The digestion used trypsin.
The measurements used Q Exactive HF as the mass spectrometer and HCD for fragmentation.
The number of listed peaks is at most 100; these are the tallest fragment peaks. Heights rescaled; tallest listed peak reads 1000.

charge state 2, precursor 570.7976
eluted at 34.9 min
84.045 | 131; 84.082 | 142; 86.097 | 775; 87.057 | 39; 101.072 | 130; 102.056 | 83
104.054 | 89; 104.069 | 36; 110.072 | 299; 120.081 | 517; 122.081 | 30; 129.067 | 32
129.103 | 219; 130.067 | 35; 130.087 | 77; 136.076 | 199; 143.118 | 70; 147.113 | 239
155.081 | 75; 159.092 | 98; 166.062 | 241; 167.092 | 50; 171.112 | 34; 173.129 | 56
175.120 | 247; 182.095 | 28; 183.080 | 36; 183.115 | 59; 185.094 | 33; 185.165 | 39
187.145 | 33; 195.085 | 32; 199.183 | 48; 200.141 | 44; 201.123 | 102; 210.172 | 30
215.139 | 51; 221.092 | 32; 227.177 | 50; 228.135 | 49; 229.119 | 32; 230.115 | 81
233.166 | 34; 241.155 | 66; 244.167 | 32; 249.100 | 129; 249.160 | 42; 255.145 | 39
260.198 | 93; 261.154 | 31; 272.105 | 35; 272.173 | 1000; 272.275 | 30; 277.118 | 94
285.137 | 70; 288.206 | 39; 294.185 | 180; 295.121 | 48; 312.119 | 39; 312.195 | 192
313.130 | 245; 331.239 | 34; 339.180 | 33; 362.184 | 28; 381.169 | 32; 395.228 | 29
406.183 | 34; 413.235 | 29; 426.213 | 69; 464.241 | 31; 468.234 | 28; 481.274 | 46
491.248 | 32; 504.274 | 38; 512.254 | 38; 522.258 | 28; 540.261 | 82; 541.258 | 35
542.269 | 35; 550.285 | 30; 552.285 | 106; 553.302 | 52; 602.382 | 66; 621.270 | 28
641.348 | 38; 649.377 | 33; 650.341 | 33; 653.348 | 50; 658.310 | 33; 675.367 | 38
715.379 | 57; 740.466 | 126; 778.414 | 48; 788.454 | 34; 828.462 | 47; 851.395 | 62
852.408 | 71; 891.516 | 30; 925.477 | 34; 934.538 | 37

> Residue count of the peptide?
Residue count: 9.

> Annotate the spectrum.
86.097: immonium L/I; 87.057: immonium N; 110.072: immonium H; 120.081: immonium F; 166.062: b1; 175.120: y1; 187.145: int. IT-CO; 200.141: int. LN-CO; 215.139: int. IT; 228.135: int. LN; 255.145: y2-NH3; 272.173: y2; 285.137: a2; 295.121: b2-H2O; 313.130: b2; 426.213: b3; 522.258: b4-H2O; 540.261: b4; 653.348: b5; 715.379: y6; 828.462: y7

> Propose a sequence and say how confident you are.
[Formyl]-HFLNITDPR
Est. probability: 0.85

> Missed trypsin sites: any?
No, none.

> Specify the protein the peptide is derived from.
Sideroflexin-2 (SFXN2, Q96NB2), residues 26 to 34.